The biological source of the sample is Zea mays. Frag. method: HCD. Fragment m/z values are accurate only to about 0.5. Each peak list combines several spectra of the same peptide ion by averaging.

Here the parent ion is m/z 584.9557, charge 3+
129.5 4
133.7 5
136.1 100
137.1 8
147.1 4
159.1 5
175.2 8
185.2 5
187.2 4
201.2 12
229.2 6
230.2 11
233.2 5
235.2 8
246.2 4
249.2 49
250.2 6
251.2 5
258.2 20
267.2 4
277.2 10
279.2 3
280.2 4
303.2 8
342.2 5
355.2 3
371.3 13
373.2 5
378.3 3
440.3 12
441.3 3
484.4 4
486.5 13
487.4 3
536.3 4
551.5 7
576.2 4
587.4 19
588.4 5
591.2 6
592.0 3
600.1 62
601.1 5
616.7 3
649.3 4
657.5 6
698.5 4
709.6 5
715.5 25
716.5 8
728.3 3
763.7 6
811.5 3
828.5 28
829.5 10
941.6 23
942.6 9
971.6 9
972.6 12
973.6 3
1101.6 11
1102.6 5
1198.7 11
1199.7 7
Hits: {"YLYDPC(+57.02)LLQFHQR": "confident, 99%"}
Modifications: carbamidomethylation on C6
Share of listed intensity explained: 63%
Order taken from the database: Y1-L2, Y3-D4, F10-H11
Ions assigned: 175.2 y1, 303.2 y2, 587.4 y4, 715.5 y5, 828.5 y6, 941.6 y7, 1101.6 y8, 551.5 y8++, 1198.7 y9, 600.1 y9++, 277.2 b2, 698.5 y5-NH3, 811.5 y6-NH3, 249.2 a2, 440.3 y3 or b3, 136.1 imm Y, 588.4 y4 isotope, 716.5 y5 isotope, 829.5 y6 isotope, 942.6 y7 isotope, 1102.6 y8 isotope, 1199.7 y9 isotope